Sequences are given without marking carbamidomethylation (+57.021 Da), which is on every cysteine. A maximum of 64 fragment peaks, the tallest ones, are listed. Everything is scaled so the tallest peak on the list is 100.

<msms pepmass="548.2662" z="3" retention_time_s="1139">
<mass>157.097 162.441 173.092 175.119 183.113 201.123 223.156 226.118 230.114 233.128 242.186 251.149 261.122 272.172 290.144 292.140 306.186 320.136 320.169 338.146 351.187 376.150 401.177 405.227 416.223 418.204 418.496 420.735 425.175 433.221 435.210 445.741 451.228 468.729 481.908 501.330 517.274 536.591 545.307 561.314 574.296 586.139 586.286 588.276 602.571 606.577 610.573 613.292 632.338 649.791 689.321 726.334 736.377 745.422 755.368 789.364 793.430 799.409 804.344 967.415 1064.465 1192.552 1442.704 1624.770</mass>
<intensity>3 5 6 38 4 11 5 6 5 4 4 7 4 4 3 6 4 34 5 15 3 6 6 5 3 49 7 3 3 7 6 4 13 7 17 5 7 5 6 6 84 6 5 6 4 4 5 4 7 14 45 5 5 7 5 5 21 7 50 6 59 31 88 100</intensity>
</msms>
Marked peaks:
int(GV): 157.097
a2: 173.092
y1: 175.119
int(HL-CO): 223.156
b4 2+: 226.118
int(PY-CO): 233.128
int(LK): 242.186
int(HL): 251.149
int(PY): 261.122
y2: 290.144
b3-H2O: 320.136
b3: 338.146
int(PYD): 376.150
y3-NH3: 401.177
y3: 418.204
b4-H2O: 433.221
b4: 451.228
b8-H2O 2+: 468.729
y4: 517.274
b5-H2O: 561.314
y5: 574.296
y10-NH3 2+: 588.276
b11 2+: 613.292
y6: 689.321
b13-NH3 2+: 726.334
y7: 804.344
y8: 967.415
y9: 1064.465
y10: 1192.552
y12: 1442.704
Ranked matches:
1) EAHLKPYDDGVQDR, confident
Molecular formula: C70H107N21O25
Share of listed intensity explained: 67%
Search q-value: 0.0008

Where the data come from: Origin (species): Carassius carassius. The proteins were cleaved with trypsin. Mass spectrometer used: Q Exactive.